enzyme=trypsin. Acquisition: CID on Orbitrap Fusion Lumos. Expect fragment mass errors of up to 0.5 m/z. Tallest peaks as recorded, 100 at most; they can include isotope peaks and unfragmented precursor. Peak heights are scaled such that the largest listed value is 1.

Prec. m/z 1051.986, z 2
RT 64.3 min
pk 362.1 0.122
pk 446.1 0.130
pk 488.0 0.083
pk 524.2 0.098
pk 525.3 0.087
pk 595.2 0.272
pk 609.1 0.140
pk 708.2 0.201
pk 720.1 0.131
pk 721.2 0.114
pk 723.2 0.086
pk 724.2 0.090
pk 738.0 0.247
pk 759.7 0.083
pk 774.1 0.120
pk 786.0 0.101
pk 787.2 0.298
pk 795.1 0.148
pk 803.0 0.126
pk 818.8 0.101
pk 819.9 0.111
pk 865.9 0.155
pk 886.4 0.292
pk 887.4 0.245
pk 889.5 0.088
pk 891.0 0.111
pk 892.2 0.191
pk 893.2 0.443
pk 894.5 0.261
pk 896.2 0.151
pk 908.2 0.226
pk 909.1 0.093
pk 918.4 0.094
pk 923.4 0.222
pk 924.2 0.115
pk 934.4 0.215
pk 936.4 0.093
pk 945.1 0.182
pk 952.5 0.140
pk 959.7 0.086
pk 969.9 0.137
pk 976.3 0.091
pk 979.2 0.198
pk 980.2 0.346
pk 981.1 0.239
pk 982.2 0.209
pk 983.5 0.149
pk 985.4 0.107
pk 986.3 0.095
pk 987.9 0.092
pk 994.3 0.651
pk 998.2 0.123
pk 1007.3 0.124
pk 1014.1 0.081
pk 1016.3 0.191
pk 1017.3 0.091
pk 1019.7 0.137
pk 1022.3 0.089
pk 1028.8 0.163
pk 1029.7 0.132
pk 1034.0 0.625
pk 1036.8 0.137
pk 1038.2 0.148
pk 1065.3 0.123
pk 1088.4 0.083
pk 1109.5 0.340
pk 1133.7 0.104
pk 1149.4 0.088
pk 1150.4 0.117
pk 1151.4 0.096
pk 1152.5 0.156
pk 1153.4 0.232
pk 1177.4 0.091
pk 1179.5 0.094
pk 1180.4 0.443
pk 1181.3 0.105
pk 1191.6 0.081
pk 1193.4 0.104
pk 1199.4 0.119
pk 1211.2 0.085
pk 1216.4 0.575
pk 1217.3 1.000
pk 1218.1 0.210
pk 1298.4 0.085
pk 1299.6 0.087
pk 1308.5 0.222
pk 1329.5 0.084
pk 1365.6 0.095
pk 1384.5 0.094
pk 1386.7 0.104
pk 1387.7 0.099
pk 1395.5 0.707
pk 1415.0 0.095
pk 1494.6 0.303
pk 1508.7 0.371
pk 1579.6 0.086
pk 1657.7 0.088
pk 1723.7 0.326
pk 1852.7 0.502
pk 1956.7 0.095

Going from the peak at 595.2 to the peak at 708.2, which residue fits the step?
The separation is 113.0, consistent with leucine or isoleucine (L/I) at residue mass 113.1.

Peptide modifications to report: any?
Yes. Mods: N-ethylmaleimide on C15.

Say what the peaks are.
446.1 y3 +C(+125.05)AK, 609.1 y4 +Y, 1038.2 y7 +NWE, 1109.5 y8 +A, 1180.4 y9 +A, 1308.5 y10 +Q, 1395.5 y11 +S, 1508.7 y12 +L, 818.8 y13(2+) +Q, 1723.7 y14 +S, 1852.7 y15 +E, 983.5 y16(2+) +L, 595.2 b5, 708.2 b6 +L, 923.4 b8 +SQ, 994.3 b9 +A, 1065.3 b10 +A, 1179.5 b11 +N, 1365.6 b12 +W, 1494.6 b13 +E, 1657.7 b14 +Y, 1956.7 b16 +C(+125.05)A, 362.1 b3-H2O, 976.3 b9-H2O, 1181.3 y9 iso1

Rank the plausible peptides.
HLESQLSQAANWEYC(+125.05)AK
P(correct): 99%